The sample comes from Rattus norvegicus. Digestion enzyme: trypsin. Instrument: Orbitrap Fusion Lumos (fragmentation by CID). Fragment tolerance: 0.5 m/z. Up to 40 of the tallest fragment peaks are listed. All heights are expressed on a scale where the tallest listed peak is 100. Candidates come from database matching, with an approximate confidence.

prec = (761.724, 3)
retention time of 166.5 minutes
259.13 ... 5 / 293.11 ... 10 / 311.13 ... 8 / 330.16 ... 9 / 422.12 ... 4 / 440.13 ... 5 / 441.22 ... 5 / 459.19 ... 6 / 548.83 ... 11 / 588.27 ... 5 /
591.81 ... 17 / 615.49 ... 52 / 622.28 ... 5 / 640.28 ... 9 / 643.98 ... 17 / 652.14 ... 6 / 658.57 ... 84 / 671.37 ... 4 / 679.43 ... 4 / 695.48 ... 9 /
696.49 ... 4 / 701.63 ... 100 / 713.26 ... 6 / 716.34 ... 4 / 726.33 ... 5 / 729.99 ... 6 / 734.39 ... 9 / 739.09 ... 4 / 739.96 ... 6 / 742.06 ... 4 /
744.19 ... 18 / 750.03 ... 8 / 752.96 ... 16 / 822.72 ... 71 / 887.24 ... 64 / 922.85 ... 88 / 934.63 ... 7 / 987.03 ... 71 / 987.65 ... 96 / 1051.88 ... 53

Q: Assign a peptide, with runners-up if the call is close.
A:
* [TMT6plex]-QILESEK[TMT6plex]DLEEAEEY (confidence 99%)

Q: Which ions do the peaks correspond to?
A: 293.11 y2-18, 311.13 y2, 330.16 a1, 422.12 y3-18, 440.13 y3, 622.28 y5-18, 640.28 y5, 643.98 b7^2, 695.48 b4-18, 701.63 b8^2, 713.26 b4, 822.72 b10^2, 887.24 b11^2, 922.85 b12^2, 987.03 b13^2, 1051.88 b14^2

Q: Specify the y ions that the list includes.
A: y2, y3 and y5.

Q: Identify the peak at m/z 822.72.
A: The ion b10^2 accounts for m/z 822.72: the first 10 residues (QILESEKDLE), charge 2+.

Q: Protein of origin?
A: Tubulin-specific chaperone A (Tbca, Q6PEC1), residues 80 to 94 (not unique: other genes encoding it, 3).

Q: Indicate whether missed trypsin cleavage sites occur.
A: No cut occurred after K7, so the count is 1.